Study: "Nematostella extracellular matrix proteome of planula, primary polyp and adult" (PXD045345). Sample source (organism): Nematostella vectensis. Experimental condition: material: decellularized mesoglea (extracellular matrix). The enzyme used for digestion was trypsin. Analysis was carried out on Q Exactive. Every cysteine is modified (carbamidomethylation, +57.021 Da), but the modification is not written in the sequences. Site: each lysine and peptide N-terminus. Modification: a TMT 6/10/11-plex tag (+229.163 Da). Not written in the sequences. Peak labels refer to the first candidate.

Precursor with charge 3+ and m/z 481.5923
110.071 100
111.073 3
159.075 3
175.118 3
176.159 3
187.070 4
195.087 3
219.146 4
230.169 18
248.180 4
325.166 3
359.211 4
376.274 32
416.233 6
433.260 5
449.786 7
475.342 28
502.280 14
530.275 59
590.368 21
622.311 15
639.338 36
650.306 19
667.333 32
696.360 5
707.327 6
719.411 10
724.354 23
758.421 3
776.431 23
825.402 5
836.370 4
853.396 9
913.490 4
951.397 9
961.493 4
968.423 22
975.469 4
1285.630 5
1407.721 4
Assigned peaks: 376.274 (y1 +K), 475.342 (y2 +V), 590.368 (y3 +D), 719.411 (y4 +E), 776.431 (y5 +G), 913.490 (y6 +H), 359.211 (b1 +E), 416.233 (b2 +G), 530.275 (b3 +N), 667.333 (b4 +H), 724.354 (b5 +G), 853.396 (b6 +E), 968.423 (b7 +D), 758.421 (y5-H2O), 650.306 (b4-NH3), 325.166 (b4-H2O++), 707.327 (b5-NH3), 836.370 (b6-NH3), 951.397 (b7-NH3), 502.280 (a3), 639.338 (a4), 696.360 (a5), 825.402 (a6), 159.075 (GE-CO internal), 187.070 (GE internal), 195.087 (HG internal), 110.071 (immonium H), 230.169 (whole tag), 111.073 (immonium H 13C)
Best match: EGNHGEDVK [0.99]
Mods: only the fixed ones
Formula: C55[13C]8H101N15[15N]2O21
Calculated monoisotopic mass: 1441.7567 Da
Precursor mass error: -1.1 ppm
Explained intensity: 90%
Observed mass: 1441.755 Da
Order taken from the database: none